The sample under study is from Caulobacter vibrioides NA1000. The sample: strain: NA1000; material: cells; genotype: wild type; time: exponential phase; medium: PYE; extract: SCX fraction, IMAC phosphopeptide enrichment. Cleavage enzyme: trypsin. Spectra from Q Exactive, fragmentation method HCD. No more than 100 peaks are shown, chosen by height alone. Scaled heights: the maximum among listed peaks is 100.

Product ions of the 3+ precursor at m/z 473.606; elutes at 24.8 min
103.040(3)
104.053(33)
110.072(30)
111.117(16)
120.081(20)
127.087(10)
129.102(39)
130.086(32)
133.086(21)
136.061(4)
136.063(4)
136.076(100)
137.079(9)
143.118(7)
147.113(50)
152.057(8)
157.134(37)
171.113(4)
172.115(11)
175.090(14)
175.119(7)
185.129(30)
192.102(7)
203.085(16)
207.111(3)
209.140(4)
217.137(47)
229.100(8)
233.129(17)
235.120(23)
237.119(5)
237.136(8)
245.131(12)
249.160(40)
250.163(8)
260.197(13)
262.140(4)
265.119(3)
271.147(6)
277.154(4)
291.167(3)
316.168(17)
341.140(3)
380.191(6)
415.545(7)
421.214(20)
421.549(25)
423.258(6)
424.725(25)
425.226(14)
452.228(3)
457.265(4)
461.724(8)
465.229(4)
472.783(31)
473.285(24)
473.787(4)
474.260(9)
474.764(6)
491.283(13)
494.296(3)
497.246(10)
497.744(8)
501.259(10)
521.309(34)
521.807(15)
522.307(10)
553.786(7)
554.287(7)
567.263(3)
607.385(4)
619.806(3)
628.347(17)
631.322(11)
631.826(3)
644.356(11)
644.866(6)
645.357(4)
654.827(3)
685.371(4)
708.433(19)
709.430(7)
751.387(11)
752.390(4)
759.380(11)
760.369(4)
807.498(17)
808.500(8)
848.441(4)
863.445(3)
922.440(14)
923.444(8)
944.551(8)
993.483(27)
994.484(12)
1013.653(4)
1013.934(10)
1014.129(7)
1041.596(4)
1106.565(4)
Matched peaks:
mz,ion
147.113,y1
260.197,y2
423.258,y3
494.296,y4
607.385,y5
708.433,y6
807.498,y7
944.551,y8
1041.596,y9
521.309,y9^2
277.154,b2
129.102,y1-18
130.086,y1-17
644.356,y11-18^2
249.160,a2
110.072,imm H
136.076,imm Y
137.079,imm Y isotope
250.163,a2 isotope
521.807,y9^2 isotope
522.307,y9^2 2nd isotope
709.430,y6 isotope
808.500,y7 isotope
Putative IDs:
1) LYTPHVTLAYLK (firm)
Calculated monoisotopic mass: 1417.7969 Da
Bond coverage: 10 of 11
Protein match: RNA 2',3'-cyclic phosphodiesterase (CCNA_03776, A0A0H3CE05)
Position in protein: 117-128
Organism: Caulobacter vibrioides
Further peaks fit a co-eluting peptide: IAMIAYMHSLGSK (3+, m/z 474.58): b2 185.129, y3 291.167, b3 316.168, y5 491.283, y7 759.380, y8 922.440, y9 993.483, y10 1106.565